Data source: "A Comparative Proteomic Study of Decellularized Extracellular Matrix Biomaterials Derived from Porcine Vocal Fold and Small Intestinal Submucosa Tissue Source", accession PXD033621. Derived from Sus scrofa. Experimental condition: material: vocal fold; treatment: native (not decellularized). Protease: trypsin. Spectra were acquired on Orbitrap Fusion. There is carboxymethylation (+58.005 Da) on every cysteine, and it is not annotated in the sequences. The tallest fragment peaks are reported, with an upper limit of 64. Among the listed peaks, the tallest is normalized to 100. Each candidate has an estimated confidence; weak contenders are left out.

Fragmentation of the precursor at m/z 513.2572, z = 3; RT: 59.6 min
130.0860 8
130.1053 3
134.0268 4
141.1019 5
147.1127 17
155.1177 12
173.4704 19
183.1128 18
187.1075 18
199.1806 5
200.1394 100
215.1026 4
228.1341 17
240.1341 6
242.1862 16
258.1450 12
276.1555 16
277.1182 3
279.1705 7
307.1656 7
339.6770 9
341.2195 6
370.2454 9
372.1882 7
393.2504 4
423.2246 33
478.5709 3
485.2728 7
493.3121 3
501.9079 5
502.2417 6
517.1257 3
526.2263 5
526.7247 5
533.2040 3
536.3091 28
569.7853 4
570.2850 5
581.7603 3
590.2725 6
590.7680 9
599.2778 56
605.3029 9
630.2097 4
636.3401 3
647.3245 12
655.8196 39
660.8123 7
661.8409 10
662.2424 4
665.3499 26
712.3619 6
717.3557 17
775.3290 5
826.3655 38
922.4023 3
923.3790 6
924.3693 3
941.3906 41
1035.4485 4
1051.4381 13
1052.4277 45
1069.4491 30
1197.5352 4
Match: NLIKQN[+0.9840]CELFEK [0.99]
Mods: deamidation on N6; Chemical formula: C67H108N16O23S; Explained intensity: 73%; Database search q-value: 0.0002; Residues the ladder does not order: none
Matched peaks: 147.1127 y1, 276.1555 y2, 423.2246 y3, 536.3091 y4, 665.3499 y5, 826.3655 y6, 941.3906 y7, 1069.4491 y8, 1197.5352 y9, 599.2778 y9^2+, 655.8196 y10^2+, 712.3619 y11^2+, 228.1341 b2, 341.2195 b3, 130.0860 y1-NH3, 258.1450 y2-H2O, 923.3790 y7-H2O, 924.3693 y7-NH3, 1051.4381 y8-H2O, 1052.4277 y8-NH3, 526.2263 y8-H2O^2+, 590.2725 y9-H2O^2+, 590.7680 y9-NH3^2+, 200.1394 a2, 242.1862 int. IK, 277.1182 int. FE, 370.2454 int. IKQ, 372.1882 int. KQN[+0.9840], 485.2728 int. IKQN[+0.9840], 533.2040 int. KQN[+0.9840]C, 526.7247 y8-H2O^2+ 13C